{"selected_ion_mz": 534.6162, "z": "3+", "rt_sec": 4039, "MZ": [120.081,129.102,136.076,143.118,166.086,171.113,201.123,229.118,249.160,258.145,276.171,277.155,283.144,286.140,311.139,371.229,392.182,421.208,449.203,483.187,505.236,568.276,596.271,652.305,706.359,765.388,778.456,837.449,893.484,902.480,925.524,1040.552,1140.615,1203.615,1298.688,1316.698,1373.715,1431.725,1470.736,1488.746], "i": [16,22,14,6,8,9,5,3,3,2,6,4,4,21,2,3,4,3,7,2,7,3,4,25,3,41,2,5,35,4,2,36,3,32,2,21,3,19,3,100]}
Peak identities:
y5: 505.236
y6 +F: 652.305
y7 +L: 765.388
y8 +K: 893.484
y9 +F: 1040.552
y10 +Y: 1203.615
y11 +I: 1316.698
y12 +D: 1431.725
y13 +G: 1488.746
b2 +LG: 171.113
b3 +D: 286.140
b7: 837.449
y11-H2O: 1298.688
y13-H2O: 1470.736
a2: 143.118
a3: 258.145
int(DI-CO): 201.123
int(DI): 229.118
int(IY-CO): 249.160
int(FK): 276.171
int(IY): 277.155
int(YF-CO): 283.144
int(YF): 311.139
int(DIY): 392.182
int(GDIY): 449.203
imm(F): 120.081
imm(Y): 136.076
Proposed peptides: {"LGDIYFKLFRASGD": "near certain, 99%"}
Elemental formula: C75H112N18O21 | Precursor mass error: +1.1 ppm | Intensity explained: 87% | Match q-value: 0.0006 | From protein: Cation-independent mannose-6-phosphate receptor (IGF2R, P11717) | Location: 2150-2163 | Organism: Homo sapiens | Observed mass: 1600.827 Da | Stretches of unproven order: R10-D14

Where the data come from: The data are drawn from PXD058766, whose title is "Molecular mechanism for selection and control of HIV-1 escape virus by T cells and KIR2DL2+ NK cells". Species in the dataset: Homo sapiens and Human immunodeficiency virus 1. The sample: strain: CD4.221-C*12:02; material: B lymphoblastoid cells; treatment: HIV-1 NL4-3 PolV472A infection; genotype: virus Pol V472A mutant; time: 3 days post infection; extract: HLA class I peptides (W6/32 immunoprecipitation); fraction: even fraction pool. The analysis was done without digesting the sample with a protease. Measurements were performed with Q Exactive HF as the instrument.